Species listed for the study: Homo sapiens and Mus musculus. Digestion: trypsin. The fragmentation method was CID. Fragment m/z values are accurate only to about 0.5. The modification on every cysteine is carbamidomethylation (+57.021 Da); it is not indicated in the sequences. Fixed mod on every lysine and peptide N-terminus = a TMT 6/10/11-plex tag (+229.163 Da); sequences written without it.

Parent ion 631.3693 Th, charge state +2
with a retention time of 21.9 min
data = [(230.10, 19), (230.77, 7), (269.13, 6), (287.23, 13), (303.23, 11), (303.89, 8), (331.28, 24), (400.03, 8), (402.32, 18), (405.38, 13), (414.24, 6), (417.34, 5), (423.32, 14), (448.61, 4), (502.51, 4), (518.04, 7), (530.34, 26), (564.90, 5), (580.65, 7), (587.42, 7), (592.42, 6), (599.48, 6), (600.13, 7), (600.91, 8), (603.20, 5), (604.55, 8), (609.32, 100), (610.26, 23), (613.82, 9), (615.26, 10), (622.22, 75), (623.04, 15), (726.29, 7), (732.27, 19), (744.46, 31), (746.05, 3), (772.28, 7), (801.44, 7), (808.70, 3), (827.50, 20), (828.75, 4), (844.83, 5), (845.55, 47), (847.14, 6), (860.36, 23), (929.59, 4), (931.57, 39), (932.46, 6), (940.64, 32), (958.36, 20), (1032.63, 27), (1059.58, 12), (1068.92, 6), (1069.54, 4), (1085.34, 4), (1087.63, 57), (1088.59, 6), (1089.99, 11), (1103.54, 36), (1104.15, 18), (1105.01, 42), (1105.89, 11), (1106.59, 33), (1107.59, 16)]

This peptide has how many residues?
The peptide has 9 residues.

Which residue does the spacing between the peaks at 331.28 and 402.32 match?
Spacing 71.04 -> alanine (A), residue mass 71.04.

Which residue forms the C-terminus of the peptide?
R (arginine).

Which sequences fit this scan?
TAQTLTIER (prob. 99%)

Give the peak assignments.
622.22 = parent-H2O²⁺ | 1087.63 = b8 | 845.55 = b6 | 931.57 = y8 | 940.64 = b7-H2O | 744.46 = b5 | 530.34 = b3 | 331.28 = b1 | 860.36 = y7 | 827.50 = b6-H2O | 402.32 = b2 | 287.23 = y2-NH3 | 303.23 = a1 | 1088.59 = b8 M+1 | 932.46 = y8 M+1 | 417.34 = y3 | 1069.54 = b8-H2O

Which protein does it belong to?
Septin-1 (Septin1, P42209, Mus musculus), residues 63 to 71.

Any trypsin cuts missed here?
Missed cleavages: none.